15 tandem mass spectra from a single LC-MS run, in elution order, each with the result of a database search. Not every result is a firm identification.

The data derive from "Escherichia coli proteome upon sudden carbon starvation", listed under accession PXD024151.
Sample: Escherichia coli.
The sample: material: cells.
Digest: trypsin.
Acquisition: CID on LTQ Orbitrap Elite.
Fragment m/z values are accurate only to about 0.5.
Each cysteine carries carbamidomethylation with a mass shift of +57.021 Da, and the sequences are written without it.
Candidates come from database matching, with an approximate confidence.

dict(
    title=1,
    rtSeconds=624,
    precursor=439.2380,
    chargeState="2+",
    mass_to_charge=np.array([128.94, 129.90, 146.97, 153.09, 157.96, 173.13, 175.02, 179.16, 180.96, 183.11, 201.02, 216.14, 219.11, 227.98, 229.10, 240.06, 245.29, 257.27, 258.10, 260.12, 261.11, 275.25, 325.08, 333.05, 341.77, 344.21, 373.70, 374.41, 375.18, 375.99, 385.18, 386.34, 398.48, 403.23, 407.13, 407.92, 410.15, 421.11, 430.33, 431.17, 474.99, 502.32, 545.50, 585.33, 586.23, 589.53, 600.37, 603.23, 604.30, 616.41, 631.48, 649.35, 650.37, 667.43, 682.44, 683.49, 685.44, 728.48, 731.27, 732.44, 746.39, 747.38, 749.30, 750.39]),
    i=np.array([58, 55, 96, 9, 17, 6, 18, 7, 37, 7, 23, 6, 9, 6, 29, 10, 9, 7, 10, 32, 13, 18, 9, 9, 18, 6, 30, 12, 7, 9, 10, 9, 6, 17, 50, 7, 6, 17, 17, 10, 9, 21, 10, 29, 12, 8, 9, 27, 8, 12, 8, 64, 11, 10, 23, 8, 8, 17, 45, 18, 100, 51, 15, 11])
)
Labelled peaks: 146.97: y_1 +K, 275.25: y_2 +K, 403.23: y_3 +Q, 502.32: y_4 +V, 649.35: y_5 +M(+15.99), 746.39: y_6 +P, 373.70: y_6++, 229.10: b_2 +MP, 375.99: b_3 +M(+15.99), 603.23: b_5 +VQ, 731.27: b_6 +K, 257.27: y_2-H2O, 201.02: a_2, 430.33: p-H2O++, 604.30: b_5 13C, 650.37: y_5 13C, 732.44: b_6 13C, 747.38: y_6 13C
Candidates:
- MPM(+15.99)VQKK: very high
Elemental formula: C37H68N10O10S2 | Error: +6.1 ppm | Species: Escherichia coli | Order not shown by the fragments: none

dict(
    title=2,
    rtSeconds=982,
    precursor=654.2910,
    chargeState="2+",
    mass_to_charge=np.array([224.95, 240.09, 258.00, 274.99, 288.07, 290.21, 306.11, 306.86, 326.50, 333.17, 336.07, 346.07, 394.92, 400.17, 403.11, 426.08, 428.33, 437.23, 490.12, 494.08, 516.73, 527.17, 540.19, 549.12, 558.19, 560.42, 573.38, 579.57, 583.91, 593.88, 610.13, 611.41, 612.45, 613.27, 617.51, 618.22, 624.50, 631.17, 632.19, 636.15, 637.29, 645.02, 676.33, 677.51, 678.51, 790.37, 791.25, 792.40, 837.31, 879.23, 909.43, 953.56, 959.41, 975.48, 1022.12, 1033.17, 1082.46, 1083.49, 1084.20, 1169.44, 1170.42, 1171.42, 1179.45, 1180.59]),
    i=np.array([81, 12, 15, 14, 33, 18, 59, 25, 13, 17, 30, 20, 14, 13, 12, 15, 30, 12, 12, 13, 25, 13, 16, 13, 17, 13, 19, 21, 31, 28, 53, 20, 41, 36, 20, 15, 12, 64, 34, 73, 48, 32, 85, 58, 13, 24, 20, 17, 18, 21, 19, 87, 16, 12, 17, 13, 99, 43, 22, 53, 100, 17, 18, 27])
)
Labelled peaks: no assignments
Candidates: not identified

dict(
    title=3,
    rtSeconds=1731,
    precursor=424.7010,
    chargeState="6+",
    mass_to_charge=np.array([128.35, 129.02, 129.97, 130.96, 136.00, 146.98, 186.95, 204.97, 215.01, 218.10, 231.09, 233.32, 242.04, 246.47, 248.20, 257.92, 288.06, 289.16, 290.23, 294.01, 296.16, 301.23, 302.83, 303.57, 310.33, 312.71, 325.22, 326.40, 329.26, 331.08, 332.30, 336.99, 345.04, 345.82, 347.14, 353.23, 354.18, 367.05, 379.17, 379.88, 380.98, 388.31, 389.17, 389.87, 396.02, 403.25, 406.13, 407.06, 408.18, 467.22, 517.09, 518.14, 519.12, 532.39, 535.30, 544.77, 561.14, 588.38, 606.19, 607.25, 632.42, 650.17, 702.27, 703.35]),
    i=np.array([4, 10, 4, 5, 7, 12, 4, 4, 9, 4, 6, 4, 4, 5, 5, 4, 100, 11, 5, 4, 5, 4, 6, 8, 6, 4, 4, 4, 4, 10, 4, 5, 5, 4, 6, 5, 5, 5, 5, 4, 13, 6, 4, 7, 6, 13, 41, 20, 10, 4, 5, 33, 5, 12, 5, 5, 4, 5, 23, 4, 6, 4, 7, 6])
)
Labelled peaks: 146.98: y_1 +K, 218.10: y_2 +A, 347.14: y_3 +E, 403.25: y_7++, 380.98: b_7++, 129.02: y_1-H2O, 136.00: Y immonium
Candidates:
- FGAKLENVSVGCCGMAGTYGHEAK: low

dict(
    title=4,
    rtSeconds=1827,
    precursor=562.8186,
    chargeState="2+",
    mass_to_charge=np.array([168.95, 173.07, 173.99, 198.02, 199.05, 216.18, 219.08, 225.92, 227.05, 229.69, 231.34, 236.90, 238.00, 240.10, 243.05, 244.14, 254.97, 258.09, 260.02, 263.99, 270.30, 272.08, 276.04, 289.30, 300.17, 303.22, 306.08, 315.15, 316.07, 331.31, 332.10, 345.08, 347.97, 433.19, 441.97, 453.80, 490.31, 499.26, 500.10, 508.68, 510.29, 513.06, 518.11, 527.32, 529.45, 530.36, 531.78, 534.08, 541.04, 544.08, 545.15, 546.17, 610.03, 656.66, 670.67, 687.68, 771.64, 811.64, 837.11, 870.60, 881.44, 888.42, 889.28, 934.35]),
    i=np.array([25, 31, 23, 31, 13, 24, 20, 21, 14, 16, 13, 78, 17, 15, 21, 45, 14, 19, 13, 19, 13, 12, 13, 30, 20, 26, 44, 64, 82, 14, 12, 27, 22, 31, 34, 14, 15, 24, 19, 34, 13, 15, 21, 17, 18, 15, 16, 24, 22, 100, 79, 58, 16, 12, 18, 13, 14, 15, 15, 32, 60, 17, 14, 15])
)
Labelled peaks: no assignments
Candidates: no reliable match

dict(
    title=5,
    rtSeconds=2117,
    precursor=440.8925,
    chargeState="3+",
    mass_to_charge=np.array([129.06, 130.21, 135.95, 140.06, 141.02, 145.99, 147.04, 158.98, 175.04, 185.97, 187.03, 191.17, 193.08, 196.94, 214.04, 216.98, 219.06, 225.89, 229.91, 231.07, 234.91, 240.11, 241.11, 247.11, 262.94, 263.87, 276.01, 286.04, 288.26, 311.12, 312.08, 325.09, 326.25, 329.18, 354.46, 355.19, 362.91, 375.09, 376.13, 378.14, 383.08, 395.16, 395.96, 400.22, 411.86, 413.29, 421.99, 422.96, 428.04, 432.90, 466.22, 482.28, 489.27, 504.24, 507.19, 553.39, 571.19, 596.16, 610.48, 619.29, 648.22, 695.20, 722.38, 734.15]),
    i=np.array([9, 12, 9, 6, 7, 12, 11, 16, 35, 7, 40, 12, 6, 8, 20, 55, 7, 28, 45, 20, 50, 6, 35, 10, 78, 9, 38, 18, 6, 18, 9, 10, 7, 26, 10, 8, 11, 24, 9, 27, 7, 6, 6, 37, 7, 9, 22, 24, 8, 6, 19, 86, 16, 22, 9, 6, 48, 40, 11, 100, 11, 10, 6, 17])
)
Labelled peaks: no assignments
Candidates: not identified

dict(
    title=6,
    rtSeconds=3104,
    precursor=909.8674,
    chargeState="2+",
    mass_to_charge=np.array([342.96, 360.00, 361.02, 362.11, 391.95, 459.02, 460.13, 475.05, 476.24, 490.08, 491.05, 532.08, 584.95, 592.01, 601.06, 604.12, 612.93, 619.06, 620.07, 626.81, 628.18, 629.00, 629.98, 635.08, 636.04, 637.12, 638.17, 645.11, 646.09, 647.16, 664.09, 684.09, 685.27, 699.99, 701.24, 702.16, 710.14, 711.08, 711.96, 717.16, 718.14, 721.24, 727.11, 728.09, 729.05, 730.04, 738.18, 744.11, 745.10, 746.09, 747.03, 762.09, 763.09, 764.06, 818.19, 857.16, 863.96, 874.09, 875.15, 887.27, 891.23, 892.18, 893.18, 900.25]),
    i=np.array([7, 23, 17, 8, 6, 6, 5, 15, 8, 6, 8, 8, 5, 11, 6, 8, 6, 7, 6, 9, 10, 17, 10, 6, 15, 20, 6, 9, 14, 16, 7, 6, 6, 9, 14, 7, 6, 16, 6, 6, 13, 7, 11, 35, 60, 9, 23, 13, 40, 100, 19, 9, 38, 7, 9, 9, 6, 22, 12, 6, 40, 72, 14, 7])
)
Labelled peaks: no assignments
Candidates: no reliable match

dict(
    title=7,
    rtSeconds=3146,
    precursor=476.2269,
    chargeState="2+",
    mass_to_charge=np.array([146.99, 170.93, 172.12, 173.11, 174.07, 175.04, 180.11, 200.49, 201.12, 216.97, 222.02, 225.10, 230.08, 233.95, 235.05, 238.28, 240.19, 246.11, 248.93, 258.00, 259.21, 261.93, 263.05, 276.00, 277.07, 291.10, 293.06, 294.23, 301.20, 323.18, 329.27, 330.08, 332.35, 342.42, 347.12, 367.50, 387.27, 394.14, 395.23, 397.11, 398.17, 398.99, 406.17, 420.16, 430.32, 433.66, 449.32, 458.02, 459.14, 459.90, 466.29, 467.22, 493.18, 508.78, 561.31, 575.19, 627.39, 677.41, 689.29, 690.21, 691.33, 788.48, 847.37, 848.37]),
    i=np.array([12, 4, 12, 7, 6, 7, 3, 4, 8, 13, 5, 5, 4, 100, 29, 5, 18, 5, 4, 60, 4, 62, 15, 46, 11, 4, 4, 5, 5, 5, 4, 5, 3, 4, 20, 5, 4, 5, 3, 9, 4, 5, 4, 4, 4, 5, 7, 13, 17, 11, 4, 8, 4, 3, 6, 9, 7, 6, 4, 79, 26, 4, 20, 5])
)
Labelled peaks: 146.99: y_1 +K, 276.00: y_2 +E, 347.12: y_3 +A, 575.19: y_5 +DI, 690.21: y_6 +D, 261.93: b_2 +NF, 258.00: y_2-H2O, 330.08: y_3-NH3, 233.95: a_2, 467.22: p-H2O++, 691.33: y_6 13C
Candidates:
- NFDDIAEK: moderate

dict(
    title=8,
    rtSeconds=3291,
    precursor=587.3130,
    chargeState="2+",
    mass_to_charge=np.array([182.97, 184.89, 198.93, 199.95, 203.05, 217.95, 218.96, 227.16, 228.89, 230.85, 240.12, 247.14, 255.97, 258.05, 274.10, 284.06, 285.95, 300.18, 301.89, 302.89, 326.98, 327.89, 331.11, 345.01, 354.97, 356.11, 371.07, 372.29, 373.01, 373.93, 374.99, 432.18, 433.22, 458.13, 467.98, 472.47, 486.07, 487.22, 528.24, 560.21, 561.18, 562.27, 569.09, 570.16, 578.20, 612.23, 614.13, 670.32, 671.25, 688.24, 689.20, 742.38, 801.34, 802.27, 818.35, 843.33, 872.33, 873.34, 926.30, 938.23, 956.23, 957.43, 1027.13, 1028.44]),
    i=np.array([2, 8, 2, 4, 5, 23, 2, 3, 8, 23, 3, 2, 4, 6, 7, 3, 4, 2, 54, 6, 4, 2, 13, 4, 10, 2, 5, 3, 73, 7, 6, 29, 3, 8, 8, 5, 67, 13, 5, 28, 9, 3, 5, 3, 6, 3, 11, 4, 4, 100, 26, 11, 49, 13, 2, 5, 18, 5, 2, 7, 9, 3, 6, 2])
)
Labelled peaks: no assignments
Candidates: no confident match

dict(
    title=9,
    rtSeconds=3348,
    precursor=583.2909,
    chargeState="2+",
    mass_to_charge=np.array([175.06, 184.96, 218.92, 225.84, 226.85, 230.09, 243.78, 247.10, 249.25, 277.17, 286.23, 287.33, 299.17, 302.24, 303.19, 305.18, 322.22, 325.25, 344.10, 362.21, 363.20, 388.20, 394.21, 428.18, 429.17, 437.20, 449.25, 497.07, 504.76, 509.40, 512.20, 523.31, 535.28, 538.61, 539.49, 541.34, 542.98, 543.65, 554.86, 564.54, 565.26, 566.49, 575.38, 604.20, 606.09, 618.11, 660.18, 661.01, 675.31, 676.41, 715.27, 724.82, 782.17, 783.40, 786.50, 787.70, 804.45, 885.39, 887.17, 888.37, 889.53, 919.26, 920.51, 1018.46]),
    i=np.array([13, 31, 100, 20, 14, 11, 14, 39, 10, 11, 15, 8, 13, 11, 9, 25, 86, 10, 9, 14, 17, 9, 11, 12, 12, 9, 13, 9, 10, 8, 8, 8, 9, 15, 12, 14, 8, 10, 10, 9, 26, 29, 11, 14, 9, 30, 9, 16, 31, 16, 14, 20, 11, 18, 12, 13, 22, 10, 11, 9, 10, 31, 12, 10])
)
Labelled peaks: no assignments
Candidates: no confident match

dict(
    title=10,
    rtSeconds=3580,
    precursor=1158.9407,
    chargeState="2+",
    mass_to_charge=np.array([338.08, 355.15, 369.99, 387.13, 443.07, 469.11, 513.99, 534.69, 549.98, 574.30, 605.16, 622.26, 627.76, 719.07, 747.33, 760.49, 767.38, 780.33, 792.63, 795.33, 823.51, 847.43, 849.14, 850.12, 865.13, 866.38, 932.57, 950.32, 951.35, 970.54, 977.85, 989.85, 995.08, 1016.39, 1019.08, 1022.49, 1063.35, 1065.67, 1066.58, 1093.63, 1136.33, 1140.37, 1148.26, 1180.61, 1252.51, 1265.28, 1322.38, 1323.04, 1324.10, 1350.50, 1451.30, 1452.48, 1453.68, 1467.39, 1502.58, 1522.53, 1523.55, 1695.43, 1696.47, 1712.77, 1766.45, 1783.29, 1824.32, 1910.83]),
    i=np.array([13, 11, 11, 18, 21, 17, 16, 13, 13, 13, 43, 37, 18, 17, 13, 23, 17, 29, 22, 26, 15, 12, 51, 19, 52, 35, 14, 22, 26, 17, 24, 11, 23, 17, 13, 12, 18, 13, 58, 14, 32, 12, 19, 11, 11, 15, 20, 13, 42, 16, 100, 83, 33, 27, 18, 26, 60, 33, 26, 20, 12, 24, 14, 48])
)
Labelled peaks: no assignments
Candidates: unknown

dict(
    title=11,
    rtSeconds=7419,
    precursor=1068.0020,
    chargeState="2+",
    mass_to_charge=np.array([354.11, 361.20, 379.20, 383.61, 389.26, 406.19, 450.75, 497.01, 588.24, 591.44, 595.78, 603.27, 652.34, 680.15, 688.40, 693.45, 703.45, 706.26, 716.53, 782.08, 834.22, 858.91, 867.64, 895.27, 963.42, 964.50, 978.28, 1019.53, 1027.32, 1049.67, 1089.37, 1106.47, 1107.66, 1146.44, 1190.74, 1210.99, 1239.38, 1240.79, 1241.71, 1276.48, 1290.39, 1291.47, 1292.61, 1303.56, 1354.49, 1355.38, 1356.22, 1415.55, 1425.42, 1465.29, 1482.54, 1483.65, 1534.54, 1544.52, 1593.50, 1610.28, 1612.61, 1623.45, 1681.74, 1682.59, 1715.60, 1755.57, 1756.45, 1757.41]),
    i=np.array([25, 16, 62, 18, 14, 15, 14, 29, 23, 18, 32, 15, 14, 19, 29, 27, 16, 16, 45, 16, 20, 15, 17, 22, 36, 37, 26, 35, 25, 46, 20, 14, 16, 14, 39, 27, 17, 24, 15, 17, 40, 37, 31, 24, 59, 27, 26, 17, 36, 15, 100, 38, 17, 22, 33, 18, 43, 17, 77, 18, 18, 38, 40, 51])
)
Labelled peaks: no assignments
Candidates: none found

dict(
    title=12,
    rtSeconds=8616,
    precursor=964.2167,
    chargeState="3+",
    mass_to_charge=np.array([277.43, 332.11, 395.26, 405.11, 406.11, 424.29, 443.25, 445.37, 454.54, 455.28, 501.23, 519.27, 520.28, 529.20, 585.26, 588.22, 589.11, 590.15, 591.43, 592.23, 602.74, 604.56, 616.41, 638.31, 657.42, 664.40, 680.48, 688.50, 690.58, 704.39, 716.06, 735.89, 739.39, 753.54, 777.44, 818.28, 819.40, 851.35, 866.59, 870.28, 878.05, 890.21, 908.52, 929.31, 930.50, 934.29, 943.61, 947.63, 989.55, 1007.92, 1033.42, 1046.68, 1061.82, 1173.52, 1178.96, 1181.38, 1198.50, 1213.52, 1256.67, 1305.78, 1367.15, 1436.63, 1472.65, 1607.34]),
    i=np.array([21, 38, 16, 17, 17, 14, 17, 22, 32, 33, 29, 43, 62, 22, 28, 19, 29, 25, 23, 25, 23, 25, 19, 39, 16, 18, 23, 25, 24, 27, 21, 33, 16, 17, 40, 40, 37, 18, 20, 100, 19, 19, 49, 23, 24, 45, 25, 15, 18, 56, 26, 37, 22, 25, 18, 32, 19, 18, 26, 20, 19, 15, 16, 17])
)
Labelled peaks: no assignments
Candidates: unknown

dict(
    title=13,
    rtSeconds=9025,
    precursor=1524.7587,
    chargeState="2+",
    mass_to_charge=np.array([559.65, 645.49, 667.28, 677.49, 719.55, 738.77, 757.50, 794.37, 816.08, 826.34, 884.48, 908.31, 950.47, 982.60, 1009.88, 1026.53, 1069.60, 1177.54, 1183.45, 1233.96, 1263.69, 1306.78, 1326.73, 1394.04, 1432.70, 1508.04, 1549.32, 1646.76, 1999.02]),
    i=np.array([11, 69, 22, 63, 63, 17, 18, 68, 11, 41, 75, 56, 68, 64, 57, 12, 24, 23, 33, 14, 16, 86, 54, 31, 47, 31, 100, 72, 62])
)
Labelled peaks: no assignments
Candidates: none found

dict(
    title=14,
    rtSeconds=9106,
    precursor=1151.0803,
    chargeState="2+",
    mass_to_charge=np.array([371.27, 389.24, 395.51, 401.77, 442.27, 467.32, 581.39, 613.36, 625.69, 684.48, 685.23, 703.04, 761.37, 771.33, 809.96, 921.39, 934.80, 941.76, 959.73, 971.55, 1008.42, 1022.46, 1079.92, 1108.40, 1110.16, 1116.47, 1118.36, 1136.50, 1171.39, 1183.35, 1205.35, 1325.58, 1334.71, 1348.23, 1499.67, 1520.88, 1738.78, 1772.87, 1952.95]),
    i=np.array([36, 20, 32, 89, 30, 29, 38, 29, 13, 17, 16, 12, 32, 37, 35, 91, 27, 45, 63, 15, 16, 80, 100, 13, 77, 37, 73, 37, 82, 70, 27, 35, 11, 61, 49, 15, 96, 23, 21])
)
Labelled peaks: no assignments
Candidates: unassigned

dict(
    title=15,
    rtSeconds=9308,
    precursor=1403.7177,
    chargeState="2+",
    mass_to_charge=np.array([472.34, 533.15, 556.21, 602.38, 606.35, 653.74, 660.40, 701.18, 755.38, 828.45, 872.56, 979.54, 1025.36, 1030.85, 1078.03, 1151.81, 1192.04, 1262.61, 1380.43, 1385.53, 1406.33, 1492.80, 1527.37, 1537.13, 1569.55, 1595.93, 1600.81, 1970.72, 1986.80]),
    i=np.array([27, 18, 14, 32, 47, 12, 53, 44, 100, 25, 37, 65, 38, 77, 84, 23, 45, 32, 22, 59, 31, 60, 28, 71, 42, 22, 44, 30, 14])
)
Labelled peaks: no assignments
Candidates: none found